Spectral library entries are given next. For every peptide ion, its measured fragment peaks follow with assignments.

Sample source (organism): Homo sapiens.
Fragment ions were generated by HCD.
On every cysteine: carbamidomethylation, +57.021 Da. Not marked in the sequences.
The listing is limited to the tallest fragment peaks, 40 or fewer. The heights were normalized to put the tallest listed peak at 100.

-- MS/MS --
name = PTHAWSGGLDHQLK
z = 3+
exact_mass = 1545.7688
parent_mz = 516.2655
ion 110.072: 100 = imm H
ion 120.081: 37
ion 129.102: 71 = y1-H2O
ion 130.065: 46
ion 130.086: 33 = y1-NH3
ion 136.076: 62
ion 147.112: 60 = y1
ion 159.092: 43 = imm W
ion 171.113: 38 = a2
ion 184.072: 14
ion 199.107: 22 = b2
ion 209.103: 36 = internal-HA
ion 212.066: 32
ion 229.093: 43
ion 239.114: 30 = internal-TH
ion 260.196: 68 = y2
ion 266.125: 22 = internal-HQ
ion 269.138: 14
ion 318.157: 23 = b3-H2O
ion 324.082: 14
ion 338.145: 31
ion 341.110: 22
ion 345.145: 13
ion 375.224: 14
ion 450.230: 42 = y12 3+
ion 450.563: 46 = y12 3+ M+1
ion 477.757: 17 = y9 2+
ion 490.247: 35
ion 525.313: 54 = y4
ion 545.241: 14
ion 603.333: 60
ion 640.345: 51 = y5
ion 674.376: 57
ion 674.841: 26 = y12 2+
ion 675.354: 36
ion 794.360: 14 = b8
ion 803.409: 53
ion 867.468: 21 = y8
ion 954.495: 48 = y9
ion 1140.589: 24 = y10
How sure: 99%

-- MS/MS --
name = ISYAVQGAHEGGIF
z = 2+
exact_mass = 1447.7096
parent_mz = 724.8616
ion 120.081: 38 = imm F
ion 136.076: 100 = imm Y
ion 166.086: 40 = y1
ion 173.128: 13 = a2
ion 201.123: 25 = b2
ion 207.113: 12 = internal-YA-CO
ion 209.103: 19 = internal-AH
ion 228.134: 15 = internal-VQ
ion 235.108: 23 = internal-YA
ion 251.102: 17 = internal-SY
ion 279.169: 12 = y2
ion 322.139: 48 = internal-SYA
ion 346.177: 60 = b3-H2O
ion 364.186: 29 = b3
ion 393.212: 14 = y4
ion 403.198: 27
ion 407.228: 22 = a4
ion 421.209: 50 = internal-SYAV
ion 435.225: 35 = b4
ion 506.301: 12 = a5
ion 516.283: 11 = b5-H2O
ion 534.292: 25 = b5
ion 622.296: 36
ion 659.315: 33 = y6
ion 706.334: 12
ion 730.354: 11 = y7
ion 733.328: 14
ion 750.354: 13
ion 787.372: 82 = y8
ion 849.427: 16
ion 897.420: 25 = y9-H2O
ion 898.409: 78 = y9-NH3
ion 915.434: 28 = y9
ion 970.440: 12
ion 1014.501: 43 = y10
ion 1085.542: 30 = y11
ion 1170.554: 58 = b12
ion 1248.600: 13 = y12
ion 1283.639: 11 = b13
ion 1284.649: 12 = b13 M+1
How sure: 99%

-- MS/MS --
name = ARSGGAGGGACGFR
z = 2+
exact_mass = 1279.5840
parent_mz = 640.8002
ion 110.072: 17
ion 120.081: 20 = imm F
ion 127.087: 17
ion 129.103: 17
ion 155.082: 20
ion 158.093: 13 = y1-NH3
ion 173.093: 28
ion 175.119: 41 = y1
ion 201.087: 18
ion 210.744: 14
ion 211.119: 57 = b2-NH3
ion 228.146: 21 = b2
ion 244.130: 18
ion 322.667: 52
ion 434.189: 12
ion 441.199: 14
ion 522.212: 12 = y4-NH3
ion 595.296: 21
ion 596.769: 30 = y13-NH3 2+
ion 619.789: 13
ion 623.281: 28
ion 631.795: 54 = parent-H2O 2+
ion 644.325: 57
ion 671.324: 13 = b9
ion 673.295: 16
ion 724.319: 15 = y7
ion 742.360: 26 = b10
ion 781.341: 45 = y8
ion 816.361: 12
ion 852.377: 18 = y9
ion 902.384: 17 = b11
ion 909.400: 17 = y10
ion 959.411: 31 = b12
ion 966.422: 40 = y11
ion 1053.455: 100 = y12
ion 1076.514: 41
ion 1078.488: 29 = a13
ion 1106.478: 22 = b13
ion 1124.500: 16
ion 1127.571: 28
How sure: 99%